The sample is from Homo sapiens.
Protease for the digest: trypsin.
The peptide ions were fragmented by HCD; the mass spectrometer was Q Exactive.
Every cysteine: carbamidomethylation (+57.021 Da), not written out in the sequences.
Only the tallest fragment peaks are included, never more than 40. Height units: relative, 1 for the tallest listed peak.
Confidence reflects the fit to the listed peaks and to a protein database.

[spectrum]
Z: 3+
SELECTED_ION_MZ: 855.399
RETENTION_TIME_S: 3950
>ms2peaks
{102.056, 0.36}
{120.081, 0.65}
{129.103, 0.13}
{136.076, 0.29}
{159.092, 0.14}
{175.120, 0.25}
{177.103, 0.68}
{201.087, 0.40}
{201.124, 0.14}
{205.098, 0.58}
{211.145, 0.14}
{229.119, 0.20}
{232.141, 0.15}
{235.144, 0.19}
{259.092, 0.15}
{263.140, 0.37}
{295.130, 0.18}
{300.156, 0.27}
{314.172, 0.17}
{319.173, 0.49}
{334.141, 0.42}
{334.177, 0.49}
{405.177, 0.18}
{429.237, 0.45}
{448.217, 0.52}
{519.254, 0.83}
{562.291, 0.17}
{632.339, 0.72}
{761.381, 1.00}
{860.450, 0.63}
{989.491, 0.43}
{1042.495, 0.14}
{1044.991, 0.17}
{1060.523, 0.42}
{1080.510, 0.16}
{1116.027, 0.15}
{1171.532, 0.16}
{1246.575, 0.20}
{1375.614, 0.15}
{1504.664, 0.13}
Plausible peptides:
* GFEAAALRDEGEEEAEVELAESGR	0.99
PTMs: none
Molecular formula: C106H166N30O44
Share of listed intensity explained: 77%
Backbone bonds with an ion: 16 of 23
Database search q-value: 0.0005
Protein match: Myosin-14 (MYH14, Q7Z406)
Residues: 64-87
Protein's organism: Homo sapiens
Neutral mass: 2563.175 Da
Annotation: 102.056 = imm. E, 120.081 = imm. F, 175.120 = y1, 177.103 = a2, 201.087 = int EA, 201.124 = int EV-CO, 205.098 = b2, 229.119 = int EV, 232.141 = y2, 259.092 = int EE, 300.156 = int AEV, 314.172 = int ELA, 319.173 = y3, 334.141 = b3, 405.177 = b4, 448.217 = y4, 519.254 = y5, 632.339 = y6, 761.381 = y7, 860.450 = y8, 989.491 = y9, 1042.495 = b10-H2O, 1044.991 = y19++, 1080.510 = y20++, 1116.027 = y21++, 1246.575 = b12, 1375.614 = b13, 1504.664 = b14